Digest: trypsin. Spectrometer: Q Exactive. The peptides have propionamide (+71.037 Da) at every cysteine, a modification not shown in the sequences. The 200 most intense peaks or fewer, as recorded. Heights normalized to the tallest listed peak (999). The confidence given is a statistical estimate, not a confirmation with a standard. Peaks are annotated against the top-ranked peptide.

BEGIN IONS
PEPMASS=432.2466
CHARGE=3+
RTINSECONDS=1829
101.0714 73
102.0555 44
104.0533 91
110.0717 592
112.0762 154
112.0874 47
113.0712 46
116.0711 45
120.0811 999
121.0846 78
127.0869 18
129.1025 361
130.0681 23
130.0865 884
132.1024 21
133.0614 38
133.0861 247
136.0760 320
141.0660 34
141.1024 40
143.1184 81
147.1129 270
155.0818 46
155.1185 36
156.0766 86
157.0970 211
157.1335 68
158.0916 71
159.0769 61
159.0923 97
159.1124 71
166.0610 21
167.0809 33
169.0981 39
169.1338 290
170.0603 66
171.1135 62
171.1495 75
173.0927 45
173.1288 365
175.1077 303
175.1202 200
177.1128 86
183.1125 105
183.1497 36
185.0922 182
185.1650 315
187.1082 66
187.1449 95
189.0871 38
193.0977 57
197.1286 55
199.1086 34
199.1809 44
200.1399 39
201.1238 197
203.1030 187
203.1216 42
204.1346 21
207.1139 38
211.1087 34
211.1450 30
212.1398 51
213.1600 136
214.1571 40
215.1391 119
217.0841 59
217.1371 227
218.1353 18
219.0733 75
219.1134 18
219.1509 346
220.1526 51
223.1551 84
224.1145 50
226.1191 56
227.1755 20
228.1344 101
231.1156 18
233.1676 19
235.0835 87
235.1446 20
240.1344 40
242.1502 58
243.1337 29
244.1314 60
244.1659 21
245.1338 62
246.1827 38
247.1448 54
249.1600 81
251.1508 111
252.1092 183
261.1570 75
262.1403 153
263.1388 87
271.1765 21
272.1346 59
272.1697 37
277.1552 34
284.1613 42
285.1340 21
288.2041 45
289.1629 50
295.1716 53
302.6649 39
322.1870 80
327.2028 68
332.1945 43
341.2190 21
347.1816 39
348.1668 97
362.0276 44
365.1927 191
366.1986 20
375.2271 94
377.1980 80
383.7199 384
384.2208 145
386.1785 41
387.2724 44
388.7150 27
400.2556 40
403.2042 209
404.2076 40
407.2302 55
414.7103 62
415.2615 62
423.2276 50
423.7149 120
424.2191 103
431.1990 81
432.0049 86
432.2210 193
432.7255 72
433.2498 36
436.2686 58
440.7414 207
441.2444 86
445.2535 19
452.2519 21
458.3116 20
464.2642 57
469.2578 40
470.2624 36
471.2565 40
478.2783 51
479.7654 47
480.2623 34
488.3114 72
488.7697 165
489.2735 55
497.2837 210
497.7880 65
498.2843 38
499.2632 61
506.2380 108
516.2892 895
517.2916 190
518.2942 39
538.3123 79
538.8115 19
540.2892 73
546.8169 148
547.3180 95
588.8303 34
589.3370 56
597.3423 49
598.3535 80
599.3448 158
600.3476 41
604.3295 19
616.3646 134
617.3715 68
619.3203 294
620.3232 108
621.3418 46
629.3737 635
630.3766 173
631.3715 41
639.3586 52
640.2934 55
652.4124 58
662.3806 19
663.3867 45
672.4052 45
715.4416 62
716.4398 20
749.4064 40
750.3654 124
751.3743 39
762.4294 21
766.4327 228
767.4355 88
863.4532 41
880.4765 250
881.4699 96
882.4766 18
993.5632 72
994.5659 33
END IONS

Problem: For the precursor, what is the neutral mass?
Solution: That works out to 1293.718 Da: (m/z − 1.00728) × 3.

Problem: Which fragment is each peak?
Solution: 516.2892 y4 | 629.3737 y5 | 110.0717 imm H | 383.7199 y6^2 | 175.1077 a2 | 880.4765 y7 | 766.4327 y6 | 497.2837 y8^2 | 403.2042 y3 | 440.7414 y7^2 | 175.1202 y1 | 365.1927 int(LNH) | 517.2916 y4 iso1 | 203.1030 b2 | 185.0922 b2-H2O | 630.3766 y5 iso1 | 488.7697 y8-NH3^2 | 546.8169 y9^2 | 384.2208 y6^2 iso1 | 547.3180 y9^2 iso1 | 767.4355 y6 iso1 | 441.2444 y7^2 iso1 | 993.5632 y8 | 158.0916 y1-NH3 | 327.2028 int(VLN) | 497.7880 y8^2 iso1 | 499.2632 y4-NH3 | 272.1346 y2-NH3 | 464.2642 int(VLNH) | 489.2735 y8-NH3^2 iso1 | 478.2783 int(LNHI) | 289.1629 y2 | 597.3423 y10^2 | 112.0874 imm R-NH3 | 284.1613 b3-H2O | 863.4532 y7-NH3 | 386.1785 y3-NH3 | 404.2076 y3 iso1 | 749.4064 y6-NH3 | 518.2942 y4 iso2 | 588.8303 y10-NH3^2 | 994.5659 y8 iso1 | 341.2190 int(ILN) | 366.1986 int(LNH) iso1

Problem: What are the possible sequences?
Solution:
1) TTVLNHILNNR - 0.99

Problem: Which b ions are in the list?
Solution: b2.

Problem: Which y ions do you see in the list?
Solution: y1, y2, y3, y4, y5, y6, y7, y8, y9 and y10.

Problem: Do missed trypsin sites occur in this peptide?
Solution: No, none.